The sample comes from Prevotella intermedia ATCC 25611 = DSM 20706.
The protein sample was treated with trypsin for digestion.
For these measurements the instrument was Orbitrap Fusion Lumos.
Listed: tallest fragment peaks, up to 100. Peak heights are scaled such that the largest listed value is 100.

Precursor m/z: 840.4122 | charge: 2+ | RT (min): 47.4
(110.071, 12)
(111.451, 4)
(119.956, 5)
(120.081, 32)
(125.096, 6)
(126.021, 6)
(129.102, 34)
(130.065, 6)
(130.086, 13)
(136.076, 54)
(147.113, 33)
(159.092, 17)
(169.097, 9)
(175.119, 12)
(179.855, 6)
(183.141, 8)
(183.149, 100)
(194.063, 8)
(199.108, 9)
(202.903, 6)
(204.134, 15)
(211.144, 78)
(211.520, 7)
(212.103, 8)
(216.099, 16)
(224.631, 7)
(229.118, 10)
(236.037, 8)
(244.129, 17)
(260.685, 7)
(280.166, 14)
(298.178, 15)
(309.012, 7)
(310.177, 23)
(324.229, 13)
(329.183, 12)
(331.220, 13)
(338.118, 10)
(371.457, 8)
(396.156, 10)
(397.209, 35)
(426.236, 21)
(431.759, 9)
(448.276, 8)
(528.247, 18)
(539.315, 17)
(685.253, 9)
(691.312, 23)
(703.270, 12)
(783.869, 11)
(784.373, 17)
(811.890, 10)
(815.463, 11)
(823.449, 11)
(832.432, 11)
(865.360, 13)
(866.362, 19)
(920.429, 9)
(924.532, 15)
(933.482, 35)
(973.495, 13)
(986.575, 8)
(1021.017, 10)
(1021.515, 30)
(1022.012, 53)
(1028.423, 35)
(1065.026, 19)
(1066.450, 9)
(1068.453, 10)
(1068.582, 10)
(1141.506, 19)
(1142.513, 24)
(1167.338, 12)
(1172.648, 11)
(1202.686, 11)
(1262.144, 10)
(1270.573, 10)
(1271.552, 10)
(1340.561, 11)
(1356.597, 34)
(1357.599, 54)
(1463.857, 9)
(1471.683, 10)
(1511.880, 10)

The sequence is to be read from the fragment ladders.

The neutral mass of the precursor (m/z 840.4122, 2+) is 1678.810 Da.

y-ion ladder, read starting at the C-terminus, from H2O plus a proton (19.018):
y1 147.113: +128.095 = K
y2 310.177: +163.064 = Y
y3 397.209: +87.032 = S
y4 528.247: +131.038 = M
y5 691.312: +163.065 = Y
y 865.360: +174.048 = a mass that would fit S + S
y 1028.423: +163.063 = Y
y 1141.506: +113.083 = L/I
y 1356.597: +215.091 = a gap that may be N + T, or Q + S (this step gives no order)
Last y ion to MH+: 323.22 = residues not identified by this step

Reading from the N-terminal end, the b series starts at a proton (1.007):
b2 211.144: +210.137 = a gap that may be L/I + P (this step gives no order)
b3 324.229: +113.085 = L/I
b5 539.315: +215.086 = a gap that may be N + T, or Q + S (this step gives no order)
b7 815.463: +276.148 = a gap that may be L/I + Y (this step gives no order)

These steps get as far as [gap 210.137]L[gap 215.086]LY[gap 174.048]YMSYK, leaving the gaps open. L is written for L/I.

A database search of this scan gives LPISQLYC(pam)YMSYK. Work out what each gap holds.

The gap of 210.137 is LP, calculated 210.137.
The gap of 215.086 is SQ, calculated 215.091.
The gap of 174.048 is C(pam), calculated 174.046.
Total: 1678.810 Da calculated, 1678.810 Da from the precursor.

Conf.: good
Assigned peaks: 147.113 -> y1, 310.177 -> y2, 397.209 -> y3, 528.247 -> y4, 691.312 -> y5, 865.360 -> y6, 1028.423 -> y7, 1141.506 -> y8, 1356.597 -> y10, 783.869 -> y12 2+, 211.144 -> b2, 324.229 -> b3, 539.315 -> b5, 815.463 -> b7, 129.102 -> y1-H2O, 130.086 -> y1-NH3, 183.149 -> a2, 280.166 -> PIS-H2O internal, 298.178 -> PIS internal, 329.183 -> ISQ internal, 426.236 -> PISQ internal, 136.076 -> imm(Y), 784.373 -> y12 2+ 13C, 1142.513 -> y8 13C, 1357.599 -> y10 13C